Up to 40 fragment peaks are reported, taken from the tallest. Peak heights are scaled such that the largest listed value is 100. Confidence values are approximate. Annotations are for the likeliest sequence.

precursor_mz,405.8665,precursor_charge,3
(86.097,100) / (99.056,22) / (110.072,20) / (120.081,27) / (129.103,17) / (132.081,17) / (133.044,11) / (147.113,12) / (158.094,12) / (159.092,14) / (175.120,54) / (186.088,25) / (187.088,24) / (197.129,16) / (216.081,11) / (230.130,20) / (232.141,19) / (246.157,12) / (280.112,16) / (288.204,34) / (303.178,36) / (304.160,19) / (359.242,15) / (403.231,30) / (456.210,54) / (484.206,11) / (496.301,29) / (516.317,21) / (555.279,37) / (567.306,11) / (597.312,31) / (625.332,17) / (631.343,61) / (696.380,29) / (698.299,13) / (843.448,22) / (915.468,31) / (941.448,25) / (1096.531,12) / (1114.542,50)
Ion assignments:
86.097 → L/I immonium
110.072 → H immonium
133.044 → C(cam) immonium
158.094 → y1-NH3
159.092 → W immonium
175.120 → y1
246.157 → y2
359.242 → y3
496.301 → y4
915.468 → y7
Proposed peptides: {"[Carbamyl]-AWC[Carbamidomethyl]MKHIAR": "possible", "AWC[Carbamidomethyl]MK[Carbamyl]HIAR": "unlikely"}
Neutral mass: 1214.578 Da

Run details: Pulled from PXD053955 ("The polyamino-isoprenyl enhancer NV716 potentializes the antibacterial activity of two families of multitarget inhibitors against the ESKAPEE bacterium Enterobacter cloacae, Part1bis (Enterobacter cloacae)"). Species: Enterobacter cloacae. Sample conditions: strain: ATCC 23355; material: cell lysate; extract: streptavidin enrichment of click-labelled proteins. enzyme=trypsin. The data come from Q Exactive Plus. Fragments with a clear isotope pattern were recalculated as singly charged ions.